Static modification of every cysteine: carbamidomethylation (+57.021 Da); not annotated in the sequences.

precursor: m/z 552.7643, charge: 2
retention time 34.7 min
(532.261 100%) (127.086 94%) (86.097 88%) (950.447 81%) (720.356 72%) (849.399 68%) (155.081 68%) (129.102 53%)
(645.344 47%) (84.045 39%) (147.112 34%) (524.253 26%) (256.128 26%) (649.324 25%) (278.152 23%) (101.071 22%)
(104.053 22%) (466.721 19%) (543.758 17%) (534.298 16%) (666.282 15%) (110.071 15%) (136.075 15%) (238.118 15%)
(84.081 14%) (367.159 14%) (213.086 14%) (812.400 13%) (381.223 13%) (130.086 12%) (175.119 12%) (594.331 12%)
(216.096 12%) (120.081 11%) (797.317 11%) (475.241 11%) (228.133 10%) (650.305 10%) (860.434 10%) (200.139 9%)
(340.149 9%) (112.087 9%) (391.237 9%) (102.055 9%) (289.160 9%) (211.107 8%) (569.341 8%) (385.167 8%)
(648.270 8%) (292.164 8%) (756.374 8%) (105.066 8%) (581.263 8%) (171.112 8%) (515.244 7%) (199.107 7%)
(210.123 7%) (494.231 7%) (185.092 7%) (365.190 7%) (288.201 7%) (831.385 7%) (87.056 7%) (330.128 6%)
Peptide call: GPTEADE(me)LMK
Certainty: 0.85
Other possibilities: other (0.15)
Cleavages seen: 9 of 9; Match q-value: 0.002; Precursor neutral mass: 1103.514 Da
Fragment assignments:
84.045  imm. E-18
84.081  imm. K-17
86.097  imm. L/I
102.055  imm. E
104.053  imm. M
127.086  a2
129.102  y1-18
130.086  y1-17
147.112  y1
155.081  b2
171.112  internal PT-28
199.107  internal PT
228.133  a3
238.118  b3-18
256.128  b3
278.152  y2
330.128  internal ADE(me)
367.159  b4-18
385.167  b4
391.237  y3
466.721  y8-18^2+
515.244  y9-18^2+
524.253  y9^2+
534.298  y4
543.758  prec-18^2+
649.324  y5
720.356  y6
831.385  y7-18
849.399  y7
950.447  y8

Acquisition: This one is from Homo sapiens. Conditions of this sample: strain: HEK293T; material: immunoprecipitated Flag-tagged G6PD (gel band); extract: anti-Flag immunoprecipitation, in-gel tryptic digest. The digestion used trypsin. The peptide ions were fragmented by HCD; the mass spectrometer was Q Exactive.